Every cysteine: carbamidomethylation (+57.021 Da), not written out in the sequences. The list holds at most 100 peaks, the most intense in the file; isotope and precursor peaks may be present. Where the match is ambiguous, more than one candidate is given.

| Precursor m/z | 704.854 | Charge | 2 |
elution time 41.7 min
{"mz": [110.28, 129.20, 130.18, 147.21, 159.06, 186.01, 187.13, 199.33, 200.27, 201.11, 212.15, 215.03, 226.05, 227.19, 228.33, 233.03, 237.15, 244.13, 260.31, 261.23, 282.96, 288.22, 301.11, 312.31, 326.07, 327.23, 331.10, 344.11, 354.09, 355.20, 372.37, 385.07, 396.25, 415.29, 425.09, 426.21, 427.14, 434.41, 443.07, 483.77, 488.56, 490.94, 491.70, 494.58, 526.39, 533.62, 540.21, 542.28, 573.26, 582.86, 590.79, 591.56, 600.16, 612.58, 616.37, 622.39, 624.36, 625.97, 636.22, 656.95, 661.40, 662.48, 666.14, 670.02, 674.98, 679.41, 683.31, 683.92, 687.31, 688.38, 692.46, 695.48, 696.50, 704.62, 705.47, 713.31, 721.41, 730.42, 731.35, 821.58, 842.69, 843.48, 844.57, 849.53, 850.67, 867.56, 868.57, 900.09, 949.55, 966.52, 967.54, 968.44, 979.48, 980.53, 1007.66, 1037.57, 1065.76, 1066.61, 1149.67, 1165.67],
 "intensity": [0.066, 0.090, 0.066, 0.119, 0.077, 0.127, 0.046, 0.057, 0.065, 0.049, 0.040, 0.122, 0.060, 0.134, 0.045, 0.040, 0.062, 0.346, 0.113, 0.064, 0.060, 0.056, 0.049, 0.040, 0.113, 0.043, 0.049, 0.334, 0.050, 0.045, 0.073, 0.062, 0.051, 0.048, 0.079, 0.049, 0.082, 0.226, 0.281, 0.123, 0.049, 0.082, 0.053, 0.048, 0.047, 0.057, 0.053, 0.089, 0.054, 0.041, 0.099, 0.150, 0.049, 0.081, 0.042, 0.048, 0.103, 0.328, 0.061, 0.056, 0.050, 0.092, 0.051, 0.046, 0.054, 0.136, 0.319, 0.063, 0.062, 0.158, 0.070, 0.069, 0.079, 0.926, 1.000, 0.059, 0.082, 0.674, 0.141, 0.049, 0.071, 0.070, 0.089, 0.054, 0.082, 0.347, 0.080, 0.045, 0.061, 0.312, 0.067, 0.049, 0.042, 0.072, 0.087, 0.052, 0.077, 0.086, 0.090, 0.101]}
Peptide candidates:
1. (carb)-DGQVVHPNFQPK (prob. 80%)
2. anything else (prob. 20%)
Observed mass: 1407.693 Da
Fragment matches:
immonium H	110.28
y1-H2O	129.20
y1	147.21
b1	159.06
y2-NH3	227.19
y2	244.13
b3-H2O	326.07
b3	344.11
y3	372.37
a4	415.29
b4-H2O	425.09
y7++	434.41
b4	443.07
y8++	483.77
y9++	533.62
b5	542.28
y5-NH3	616.37
y11++	625.97
b6-H2O	661.40
b6	679.41
y6	730.42
y6 isotope	731.35
y7	867.56
y7 isotope	868.57
y8-NH3	949.55
y8	966.52
y8 isotope	967.54
b9	1037.57
y9	1065.76
b10	1165.67

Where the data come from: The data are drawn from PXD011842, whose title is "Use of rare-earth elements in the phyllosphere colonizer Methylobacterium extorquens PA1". The biological material was derived from Methylorubrum extorquens PA1. Sample conditions: strain: PA1; material: bacterial cells. Proteolytic enzyme: trypsin. Fragmentation by HCD; spectra measured on Orbitrap Fusion. Fragment tolerance: 0.5 m/z.